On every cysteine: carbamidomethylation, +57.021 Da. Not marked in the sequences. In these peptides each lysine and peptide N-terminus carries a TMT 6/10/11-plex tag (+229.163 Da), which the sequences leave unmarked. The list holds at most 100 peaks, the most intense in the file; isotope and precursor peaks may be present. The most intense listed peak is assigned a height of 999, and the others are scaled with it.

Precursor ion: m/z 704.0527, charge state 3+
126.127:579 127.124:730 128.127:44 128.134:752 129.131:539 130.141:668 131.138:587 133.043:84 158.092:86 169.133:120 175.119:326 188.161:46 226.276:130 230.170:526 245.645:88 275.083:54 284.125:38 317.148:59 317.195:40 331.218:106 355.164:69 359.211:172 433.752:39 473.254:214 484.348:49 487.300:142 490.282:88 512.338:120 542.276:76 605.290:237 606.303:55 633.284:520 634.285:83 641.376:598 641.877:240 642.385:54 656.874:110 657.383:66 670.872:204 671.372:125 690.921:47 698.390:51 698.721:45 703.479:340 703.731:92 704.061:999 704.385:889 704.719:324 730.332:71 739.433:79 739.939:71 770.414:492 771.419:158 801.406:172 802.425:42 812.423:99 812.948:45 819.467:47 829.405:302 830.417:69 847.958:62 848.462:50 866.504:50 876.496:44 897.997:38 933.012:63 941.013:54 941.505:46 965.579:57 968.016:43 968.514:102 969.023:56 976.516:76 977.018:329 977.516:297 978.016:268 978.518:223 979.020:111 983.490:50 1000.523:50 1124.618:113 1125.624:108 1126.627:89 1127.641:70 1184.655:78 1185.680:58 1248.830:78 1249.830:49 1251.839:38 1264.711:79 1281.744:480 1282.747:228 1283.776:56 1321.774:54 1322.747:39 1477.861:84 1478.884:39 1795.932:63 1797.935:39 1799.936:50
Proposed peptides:
#1 ENCPVPGKPGEAVAAR (0.99)
Formula: C85[13C]8H154N24[15N]2O27S; Monoisotopic mass: 2109.1407 Da; Error: -2.1 ppm; Bonds covered: 12 of 15; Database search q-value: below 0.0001; Protein: Thymidine kinase, cytosolic (TK1, P04183); Location: 204-219; Species: Homo sapiens; Precursor neutral mass: 2109.136 Da; Residues whose order the peaks leave open: P6-G7, P9-E11
Fragment assignments: 128.134 reporter; 127.124 reporter; 130.141 reporter; 641.376 y11^2+; 131.138 reporter; 126.127 reporter; 129.131 reporter; 230.170 tag ion; 633.284 b3; 770.414 y8; 1281.744 y11; 175.119 y1; 829.405 b5; 641.877 y11^2+ 13C; 605.290 a3; 1282.747 y11 13C; 473.254 b2; 670.872 b8^2+; 801.406 a5; 359.211 b1; 771.419 y8 13C; 487.300 y5; 671.372 b8^2+ 13C; 512.338 int. PGK; 331.218 a1; 968.514 b15^2+; 812.423 b11^2+; 158.092 y1-NH3; 1477.861 y13; 133.043 imm. C(cam); 634.285 b3 13C; 1264.711 y11-NH3; 739.433 y13^2+; 730.332 b4; 739.939 y13^2+ 13C; 933.012 b14^2+; 847.958 b12^2+; 969.023 b15^2+ 13C; 698.390 prec-NH3^3+; 983.490 b7; 848.462 b12^2+ 13C; 690.921 y12^2+; 819.467 y14^2+; 698.721 prec-NH3^3+ 13C; 128.127 reporter; 317.195 y3; 1322.747 b8-H2O; 284.125 int. PGE

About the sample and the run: Sample species: Homo sapiens. Conditions of this sample: strain: SaOS-2; material: osteosarcoma cells; tmt mix: MST4 overexpression and empty vector control, three replicates each. For digestion, trypsin was used. Acquired on Orbitrap Fusion with HCD.